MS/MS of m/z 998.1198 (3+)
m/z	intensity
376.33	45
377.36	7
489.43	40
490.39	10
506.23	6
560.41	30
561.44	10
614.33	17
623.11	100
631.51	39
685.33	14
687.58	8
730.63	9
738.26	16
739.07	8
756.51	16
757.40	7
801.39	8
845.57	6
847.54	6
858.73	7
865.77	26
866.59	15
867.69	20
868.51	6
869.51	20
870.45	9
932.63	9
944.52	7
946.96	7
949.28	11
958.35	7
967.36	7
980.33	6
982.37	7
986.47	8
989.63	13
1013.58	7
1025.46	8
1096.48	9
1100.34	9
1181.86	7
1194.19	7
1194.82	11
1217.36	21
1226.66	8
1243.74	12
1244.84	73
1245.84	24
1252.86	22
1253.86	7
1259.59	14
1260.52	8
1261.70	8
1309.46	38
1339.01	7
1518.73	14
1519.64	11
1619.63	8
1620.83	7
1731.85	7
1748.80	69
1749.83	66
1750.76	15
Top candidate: M[+15.9949]TEQPMMC[+57.0215]AYC[+57.0215]VTEPSAGSDVAAIK[+229.1629], probability 0.45; or MTEQPM[+15.9949]MC[+57.0215]AYC[+57.0215]VTEPSAGSDVAAIK[+229.1629], probability 0.30; or MTEQPMM[+15.9949]C[+57.0215]AYC[+57.0215]VTEPSAGSDVAAIK[+229.1629], probability 0.25
Protein match: Medium-chain specific acyl-CoA dehydrogenase, mitochondrial (Acadm, P45952)
Location: 149-173
Neutral mass: 2991.338 Da
Ion assignments, assuming the first:
  376.33 y1
  377.36 y1 isotope
  489.43 y2
  490.39 y2 isotope
  506.23 b4
  560.41 y3
  561.44 y3 isotope
  623.11 y11 2+
  631.51 y4
  687.58 y12 2+
  730.63 y5
  738.26 y13 2+
  801.39 b13-H2O 2+
  845.57 y6
  847.54 b7-H2O
  858.73 y15-H2O 2+
  867.69 y15 2+
  932.63 y7
  949.28 y16 2+
  989.63 y8
  1025.46 b8
  1096.48 b9
  1217.36 b22 2+
  1243.74 b23-H2O 2+
  1244.84 y11
  1245.84 y11 isotope
  1252.86 b23 2+
  1259.59 b10
  1260.52 b10 isotope
  1309.46 b24 2+
  1518.73 b12
  1519.64 b12 isotope
  1619.63 b13
  1748.80 b14
  1749.83 b14 isotope

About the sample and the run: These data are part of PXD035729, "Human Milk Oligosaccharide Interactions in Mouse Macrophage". Sample origin: Mus musculus. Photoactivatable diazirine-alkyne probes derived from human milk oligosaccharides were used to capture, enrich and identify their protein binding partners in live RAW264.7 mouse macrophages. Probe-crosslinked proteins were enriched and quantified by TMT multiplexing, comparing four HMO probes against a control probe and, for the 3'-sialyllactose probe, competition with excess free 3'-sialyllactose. The sample: strain: RAW 264.7; material: macrophage cells; extract: streptavidin enrichment of probe-crosslinked proteins. The protease used was trypsin. Fragmentation mode: CID. MS2 resolution: low (0.5 m/z tolerance).